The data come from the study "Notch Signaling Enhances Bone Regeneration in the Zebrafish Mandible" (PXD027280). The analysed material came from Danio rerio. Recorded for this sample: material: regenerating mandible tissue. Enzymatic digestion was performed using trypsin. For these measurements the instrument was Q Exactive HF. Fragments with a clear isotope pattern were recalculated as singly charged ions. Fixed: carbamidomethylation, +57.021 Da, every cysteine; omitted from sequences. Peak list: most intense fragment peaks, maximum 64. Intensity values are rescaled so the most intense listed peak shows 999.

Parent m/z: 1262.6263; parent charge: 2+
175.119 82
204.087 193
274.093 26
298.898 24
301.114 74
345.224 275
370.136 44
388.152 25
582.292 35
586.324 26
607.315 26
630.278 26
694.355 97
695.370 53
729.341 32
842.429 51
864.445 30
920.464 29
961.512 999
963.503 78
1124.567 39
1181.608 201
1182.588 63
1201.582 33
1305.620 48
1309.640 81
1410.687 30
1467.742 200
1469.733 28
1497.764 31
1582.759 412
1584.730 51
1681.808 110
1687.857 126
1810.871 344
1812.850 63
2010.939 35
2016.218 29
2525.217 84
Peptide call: VLN[Deamidated]GQSIEVDGTQGYPGLSFDGIR via the M+1 peak (probable)
PTMs: deamidation on N3
Bond coverage: 15 of 23
Neutral mass: 2523.238 Da (M+1 peak)
Fragment annotation: y1 175.119 | int(N[Deamidated]GQ) 301.114 | y3 345.224 | b6-H2O 582.292 | y5 607.315 | y6 694.355 | b7-H2O 695.370 | b8 842.429 | y8 864.445 | y9 961.512 | y10 1124.567 | y11 1181.608 | y12 1309.640 | y13 1410.687 | y14 1467.742 | y15 1582.759 | y16 1681.808 | y17 1810.871 | b18-NH3 1812.850 | y19 2010.939